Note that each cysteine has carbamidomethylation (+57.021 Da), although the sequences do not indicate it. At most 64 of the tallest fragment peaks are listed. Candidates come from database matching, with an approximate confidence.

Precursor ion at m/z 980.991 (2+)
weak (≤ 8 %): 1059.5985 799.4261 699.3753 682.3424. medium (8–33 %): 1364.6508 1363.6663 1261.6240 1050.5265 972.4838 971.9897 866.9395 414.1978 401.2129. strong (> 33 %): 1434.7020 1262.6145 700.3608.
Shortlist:
* IDANIATPDHNVPTTPER	99%
Elemental formula: C83H133N25O30 | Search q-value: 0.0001 | Source protein: 3-isopropylmalate dehydratase large subunit (leuC, Q88LE8) | Position in protein: 55-72 | Taxon: Pseudomonas putida | Precursor neutral mass: 1959.967 Da
Ions assigned:
ion	m/z
y11+	1262.6145
y6+	700.3608
y13+	1434.7020
b4+	414.1978
y12+	1363.6663
parent-NH3++	972.4838
parent-H2O++	971.9897
b12+	1261.6240
y9+	1050.5265
y16++	866.9395
y3+	401.2129
y12++	682.3424
b7+	699.3753
y7+	799.4261

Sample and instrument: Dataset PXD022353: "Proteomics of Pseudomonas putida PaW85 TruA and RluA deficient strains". The sample under study is from Pseudomonas putida KT2440. The study asks how loss of the tRNA pseudouridine synthases TruA or RluA changes the proteome of Pseudomonas putida, in relation to an elevated mutation frequency. Wild-type, truA deletion and rluA deletion strains were grown in three independent cultures each to mid-log phase and compared by label-free whole-cell proteomics. Experimental condition: strain: PaW85 (KT2440 isogenic); material: whole cells; genotype: truA deletion; medium: M9 glucose + casamino acids; time: mid-log phase. Digestion was done with trypsin. Note that the instrument was LTQ Orbitrap XL.